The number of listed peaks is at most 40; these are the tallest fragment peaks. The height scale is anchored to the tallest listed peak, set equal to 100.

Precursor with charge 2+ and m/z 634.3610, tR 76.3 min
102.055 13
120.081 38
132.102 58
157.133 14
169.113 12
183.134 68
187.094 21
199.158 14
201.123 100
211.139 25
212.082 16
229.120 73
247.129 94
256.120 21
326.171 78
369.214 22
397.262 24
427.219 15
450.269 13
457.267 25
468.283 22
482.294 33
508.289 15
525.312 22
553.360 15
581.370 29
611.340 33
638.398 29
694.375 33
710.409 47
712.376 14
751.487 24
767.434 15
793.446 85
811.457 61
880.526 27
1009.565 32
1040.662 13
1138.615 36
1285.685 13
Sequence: VPASLLETPIDL
Assignment confidence: near certain
Monoisotopic mass: 1266.7071 Da
Precursor mass error: +0.3 ppm
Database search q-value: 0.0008
Peaks accounted for:
247.129 → y2
793.446 → b8-H2O
326.171 → internal PID
229.120 → y2-H2O
811.457 → b8
132.102 → y1
710.409 → b7
611.340 → internal PASLLE
482.294 → internal PASLL
581.370 → b6
457.267 → y4
468.283 → b5
369.214 → internal PASL
427.219 → internal TPID
450.269 → b5-H2O
102.055 → imm. E

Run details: Proteolysis: trypsin.